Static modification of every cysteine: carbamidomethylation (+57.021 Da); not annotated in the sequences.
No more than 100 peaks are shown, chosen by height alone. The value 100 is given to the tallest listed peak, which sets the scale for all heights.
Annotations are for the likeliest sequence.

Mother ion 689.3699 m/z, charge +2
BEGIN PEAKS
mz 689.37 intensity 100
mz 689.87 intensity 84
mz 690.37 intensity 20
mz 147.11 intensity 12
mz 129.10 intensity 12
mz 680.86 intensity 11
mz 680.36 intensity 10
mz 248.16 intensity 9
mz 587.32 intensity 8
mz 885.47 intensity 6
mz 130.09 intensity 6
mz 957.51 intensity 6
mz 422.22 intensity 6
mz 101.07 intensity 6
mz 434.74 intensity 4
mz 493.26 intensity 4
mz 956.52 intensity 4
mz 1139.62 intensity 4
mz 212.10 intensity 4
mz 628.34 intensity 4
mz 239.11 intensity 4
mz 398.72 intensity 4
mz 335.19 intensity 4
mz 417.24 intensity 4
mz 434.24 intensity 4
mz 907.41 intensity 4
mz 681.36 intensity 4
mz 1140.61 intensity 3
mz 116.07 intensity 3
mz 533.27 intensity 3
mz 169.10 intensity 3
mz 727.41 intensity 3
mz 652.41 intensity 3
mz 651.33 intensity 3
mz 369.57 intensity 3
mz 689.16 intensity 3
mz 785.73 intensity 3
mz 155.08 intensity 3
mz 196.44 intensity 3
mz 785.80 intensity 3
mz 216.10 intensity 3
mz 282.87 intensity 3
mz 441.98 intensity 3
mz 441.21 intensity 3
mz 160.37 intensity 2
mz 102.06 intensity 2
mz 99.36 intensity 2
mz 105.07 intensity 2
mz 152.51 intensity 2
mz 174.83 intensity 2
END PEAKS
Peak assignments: y1 +K (147.11); y2 +T (248.16); y3 +S (335.19); y4 +S (422.22); y5 +A (493.26); y7 +SA (651.33); b6 (628.34); b7 +V (727.41); b9 +SA (885.47); b10 +A (956.52); y1-H2O (129.10); y1-NH3 (130.09); b8-H2O^2 (398.72); b9-H2O^2 (434.24); precursor-H2O^2 (680.36); precursor-NH3^2 (680.86); precursor^2 (689.37); Imm-E (102.06); precursor-NH3^2 iso1 (681.36); precursor^2 iso1 (689.87); precursor^2 iso2 (690.37)
Best hit: RLAASEVSAASSTK
Match confidence: 99%
Elemental formula: C56H100N18O22
Monoisotopic mass: 1376.7260 Da
Error: -0.5 ppm
Bonds covered: 7 of 13
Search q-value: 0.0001
Protein: Echinoderm microtubule-associated protein-like 4 (LOC115597163, A0A671XXX1)
Observed mass: 1376.725 Da
Order not shown by the fragments: R1-E6, S8-A9

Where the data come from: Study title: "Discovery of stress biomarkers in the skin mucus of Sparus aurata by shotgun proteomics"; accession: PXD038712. This one is from Sparus aurata. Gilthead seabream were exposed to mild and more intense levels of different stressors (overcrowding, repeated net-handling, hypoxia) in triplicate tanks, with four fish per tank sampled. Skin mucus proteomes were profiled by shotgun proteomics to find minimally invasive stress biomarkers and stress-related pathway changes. Sample details: material: skin mucus; treatment: hypoxia. Cleavage enzyme: trypsin. The instrument was Q Exactive.